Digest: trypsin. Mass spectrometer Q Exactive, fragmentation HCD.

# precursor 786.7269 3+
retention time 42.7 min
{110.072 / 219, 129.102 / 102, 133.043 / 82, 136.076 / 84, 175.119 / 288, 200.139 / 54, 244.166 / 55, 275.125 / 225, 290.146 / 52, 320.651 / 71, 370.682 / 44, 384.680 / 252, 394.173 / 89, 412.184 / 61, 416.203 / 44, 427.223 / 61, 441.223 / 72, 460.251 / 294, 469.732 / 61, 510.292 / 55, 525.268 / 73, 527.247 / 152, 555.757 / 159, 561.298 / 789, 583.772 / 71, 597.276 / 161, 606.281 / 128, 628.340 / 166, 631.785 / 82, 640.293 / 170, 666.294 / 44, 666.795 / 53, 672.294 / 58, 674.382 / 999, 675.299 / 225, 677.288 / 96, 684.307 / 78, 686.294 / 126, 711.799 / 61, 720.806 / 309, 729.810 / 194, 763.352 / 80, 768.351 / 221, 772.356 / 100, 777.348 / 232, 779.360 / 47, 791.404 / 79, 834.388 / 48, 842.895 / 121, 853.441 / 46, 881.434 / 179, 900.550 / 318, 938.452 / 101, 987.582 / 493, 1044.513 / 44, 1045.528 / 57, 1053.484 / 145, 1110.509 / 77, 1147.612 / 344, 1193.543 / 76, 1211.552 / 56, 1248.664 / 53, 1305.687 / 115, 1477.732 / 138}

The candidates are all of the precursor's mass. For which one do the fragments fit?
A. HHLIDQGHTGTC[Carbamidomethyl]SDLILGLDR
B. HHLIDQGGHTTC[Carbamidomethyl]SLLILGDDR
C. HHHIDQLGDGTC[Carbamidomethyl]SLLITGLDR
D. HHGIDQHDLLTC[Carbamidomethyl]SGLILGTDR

C
b and y ion matches: 6 for A, 4 for B, 31 for C and 9 for D.

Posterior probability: 0.99
Ions assigned:
110.072 → immonium H
133.043 → immonium C(cam)
175.119 → y1
275.125 → b2
290.146 → y2
320.651 → b5^2
384.680 → b6^2
394.173 → b3-H2O
412.184 → b3
441.223 → b7^2
460.251 → y4
469.732 → b8^2
525.268 → b4
527.247 → b9^2
555.757 → b10^2
561.298 → y5
597.276 → b11-H2O^2
606.281 → b11^2
640.293 → b5
674.382 → y6
677.288 → b12-H2O^2
686.294 → b12^2
720.806 → b13-H2O^2
729.810 → b13^2
768.351 → b6
777.348 → b14-H2O^2
834.388 → b15-NH3^2
842.895 → b15^2
853.441 → a7
881.434 → b7
900.550 → y8
938.452 → b8
987.582 → y9
1053.484 → b9
1110.509 → b10
1147.612 → y10
1193.543 → b11-H2O
1211.552 → b11
1248.664 → y11
1305.687 → y12
1477.732 → y14